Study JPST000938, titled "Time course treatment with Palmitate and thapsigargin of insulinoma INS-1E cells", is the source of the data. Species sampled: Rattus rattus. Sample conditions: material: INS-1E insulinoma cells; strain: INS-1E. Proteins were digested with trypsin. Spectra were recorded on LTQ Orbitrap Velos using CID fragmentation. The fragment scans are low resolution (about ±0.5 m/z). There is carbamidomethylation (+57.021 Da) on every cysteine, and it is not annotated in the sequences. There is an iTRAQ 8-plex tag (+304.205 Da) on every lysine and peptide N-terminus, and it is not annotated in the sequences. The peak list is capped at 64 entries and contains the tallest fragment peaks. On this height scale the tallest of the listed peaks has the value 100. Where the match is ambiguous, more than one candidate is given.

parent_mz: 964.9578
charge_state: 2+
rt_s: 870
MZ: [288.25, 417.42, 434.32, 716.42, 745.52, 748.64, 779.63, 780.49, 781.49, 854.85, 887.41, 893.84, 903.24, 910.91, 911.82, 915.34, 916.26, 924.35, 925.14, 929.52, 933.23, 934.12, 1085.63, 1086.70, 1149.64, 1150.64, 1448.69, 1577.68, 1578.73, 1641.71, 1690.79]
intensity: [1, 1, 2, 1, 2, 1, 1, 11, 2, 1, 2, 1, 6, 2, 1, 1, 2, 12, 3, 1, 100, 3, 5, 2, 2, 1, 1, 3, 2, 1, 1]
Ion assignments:
y2: 288.25
b1: 434.32
b4: 780.49
b4 13C: 781.49
y9: 1149.64
y9 13C: 1150.64
b11: 1641.71
Best match: ECADM(+15.99)TRAQEELR
How sure: 90%
Other possibilities: none found
PTMs: oxidation on M5
Formula: C69[13C]7H129N24[15N]O29S2
Theoretical neutral mass: 1927.9035 Da
Share of listed intensity explained: 12%
Backbone bonds with an ion: 3 of 12
Observed mass: 1927.901 Da
Residues the ladder does not order: C2-D4, M5-E11, L12-R13